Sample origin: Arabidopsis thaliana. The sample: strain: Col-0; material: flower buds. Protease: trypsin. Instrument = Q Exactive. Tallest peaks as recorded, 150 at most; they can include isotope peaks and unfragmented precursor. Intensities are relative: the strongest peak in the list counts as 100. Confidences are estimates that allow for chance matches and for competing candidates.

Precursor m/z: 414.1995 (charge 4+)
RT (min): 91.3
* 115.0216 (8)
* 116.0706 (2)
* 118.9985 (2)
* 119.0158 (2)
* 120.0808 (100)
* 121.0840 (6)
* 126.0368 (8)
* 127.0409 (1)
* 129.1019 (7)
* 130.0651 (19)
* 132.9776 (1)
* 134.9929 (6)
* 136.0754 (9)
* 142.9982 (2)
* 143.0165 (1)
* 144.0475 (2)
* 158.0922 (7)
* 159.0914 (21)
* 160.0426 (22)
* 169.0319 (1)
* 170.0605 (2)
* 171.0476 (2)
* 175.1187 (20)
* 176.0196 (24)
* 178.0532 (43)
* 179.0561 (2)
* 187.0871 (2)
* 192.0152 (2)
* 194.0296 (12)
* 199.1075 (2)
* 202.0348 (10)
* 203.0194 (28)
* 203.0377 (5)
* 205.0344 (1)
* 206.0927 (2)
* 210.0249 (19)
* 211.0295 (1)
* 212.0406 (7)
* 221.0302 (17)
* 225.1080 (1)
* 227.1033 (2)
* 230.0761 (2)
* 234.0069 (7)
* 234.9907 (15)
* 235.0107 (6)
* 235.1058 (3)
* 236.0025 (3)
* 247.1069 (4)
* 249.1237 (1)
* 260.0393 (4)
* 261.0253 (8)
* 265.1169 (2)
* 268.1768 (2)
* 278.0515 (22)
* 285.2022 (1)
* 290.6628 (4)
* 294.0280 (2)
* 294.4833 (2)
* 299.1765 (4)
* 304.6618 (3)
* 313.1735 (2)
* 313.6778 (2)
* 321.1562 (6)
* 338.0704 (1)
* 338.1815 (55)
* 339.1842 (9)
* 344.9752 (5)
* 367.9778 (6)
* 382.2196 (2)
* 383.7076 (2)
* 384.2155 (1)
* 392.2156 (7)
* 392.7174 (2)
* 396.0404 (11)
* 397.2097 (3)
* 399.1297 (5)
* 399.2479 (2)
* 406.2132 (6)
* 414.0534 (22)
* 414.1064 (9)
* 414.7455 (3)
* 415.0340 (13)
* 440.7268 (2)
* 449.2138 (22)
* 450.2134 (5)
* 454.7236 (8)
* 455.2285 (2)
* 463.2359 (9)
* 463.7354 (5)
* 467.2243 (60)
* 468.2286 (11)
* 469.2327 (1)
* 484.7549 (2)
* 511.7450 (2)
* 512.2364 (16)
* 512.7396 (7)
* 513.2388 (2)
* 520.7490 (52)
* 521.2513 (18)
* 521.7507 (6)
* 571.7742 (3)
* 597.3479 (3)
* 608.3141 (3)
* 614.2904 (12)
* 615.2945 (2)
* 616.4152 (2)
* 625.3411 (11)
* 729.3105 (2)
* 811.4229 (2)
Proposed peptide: KRNPEWNDFEYR
Confidence in the match: firm
Alternative assignments: none in contention
Mass error: -0.4 ppm
Bond coverage: 9 of 11
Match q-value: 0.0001
Precursor neutral mass: 1652.769 Da
Residues whose order the peaks leave open: K1-R2, P4-E5
Identified fragments:
m/z 120.0808: imm. F
m/z 121.0840: imm. F M+1
m/z 136.0754: imm. Y
m/z 158.0922: y1-NH3
m/z 159.0914: imm. W
m/z 175.1187: y1
m/z 199.1075: internal-PE-CO
m/z 225.1080: y3-H2O++
m/z 227.1033: internal-PE
m/z 230.0761: internal-ND
m/z 268.1768: b2-NH3
m/z 285.2022: b2
m/z 304.6618: b5-NH3++
m/z 313.1735: b5++
m/z 313.6778: b5++ M+1
m/z 321.1562: y2-NH3
m/z 338.1815: y2
m/z 339.1842: y2 M+1
m/z 382.2196: b3-NH3
m/z 397.2097: b6-H2O++
m/z 399.2479: b3
m/z 406.2132: b6++
m/z 449.2138: y3-H2O
m/z 450.2134: y3-H2O M+1
m/z 454.7236: b7-NH3++
m/z 455.2285: b7-NH3++ M+1
m/z 463.2359: b7++
m/z 463.7354: b7++ M+1
m/z 467.2243: y3
m/z 468.2286: y3 M+1
m/z 469.2327: y3 M+2
m/z 511.7450: b8-H2O++
m/z 512.2364: b8-NH3++
m/z 512.7396: b8-NH3++ M+1
m/z 513.2388: b8-NH3++ M+2
m/z 520.7490: b8++
m/z 521.2513: b8++ M+1
m/z 521.7507: b8++ M+2
m/z 597.3479: a5
m/z 608.3141: b5-NH3
m/z 614.2904: y4
m/z 615.2945: y4 M+1
m/z 625.3411: b5
m/z 729.3105: y5
m/z 811.4229: b6